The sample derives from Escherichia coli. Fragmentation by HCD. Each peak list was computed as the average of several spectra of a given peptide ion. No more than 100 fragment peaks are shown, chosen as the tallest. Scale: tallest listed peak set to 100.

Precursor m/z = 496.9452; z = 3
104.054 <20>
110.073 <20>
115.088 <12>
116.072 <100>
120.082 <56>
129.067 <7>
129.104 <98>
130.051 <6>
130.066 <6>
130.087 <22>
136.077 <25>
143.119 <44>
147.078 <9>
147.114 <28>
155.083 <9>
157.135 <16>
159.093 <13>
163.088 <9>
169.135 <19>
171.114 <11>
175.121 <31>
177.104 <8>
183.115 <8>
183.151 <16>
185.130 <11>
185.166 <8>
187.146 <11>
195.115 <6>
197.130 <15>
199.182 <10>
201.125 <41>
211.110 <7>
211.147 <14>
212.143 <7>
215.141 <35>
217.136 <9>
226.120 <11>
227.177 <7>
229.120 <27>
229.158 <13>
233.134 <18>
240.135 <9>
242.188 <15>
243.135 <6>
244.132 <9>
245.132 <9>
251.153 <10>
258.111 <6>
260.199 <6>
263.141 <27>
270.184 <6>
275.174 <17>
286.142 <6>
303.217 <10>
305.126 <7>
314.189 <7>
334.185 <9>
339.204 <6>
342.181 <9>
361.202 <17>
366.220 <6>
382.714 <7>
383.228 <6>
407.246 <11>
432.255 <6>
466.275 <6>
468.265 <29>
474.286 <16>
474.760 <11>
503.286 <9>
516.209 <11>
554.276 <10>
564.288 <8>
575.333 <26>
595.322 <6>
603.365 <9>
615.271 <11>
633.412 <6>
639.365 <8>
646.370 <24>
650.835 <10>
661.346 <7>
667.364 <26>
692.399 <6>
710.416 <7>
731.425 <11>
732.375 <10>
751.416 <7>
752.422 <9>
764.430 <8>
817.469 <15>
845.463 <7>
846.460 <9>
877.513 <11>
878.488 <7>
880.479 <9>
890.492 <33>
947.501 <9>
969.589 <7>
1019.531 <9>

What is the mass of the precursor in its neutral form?
With 1.00728 as the proton mass, (m/z − 1.00728) × 3 = 1487.814 Da.

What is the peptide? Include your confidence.
VELKEPFATLWR, 0.99

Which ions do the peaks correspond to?
175.12 y1; 361.20 y2; 474.29 y3; 575.33 y4; 646.37 y5; 890.49 y7; 1019.53 y8; 229.12 b2; 211.11 b2-H2O; 201.13 a2; 120.08 immonium F; 159.09 immonium W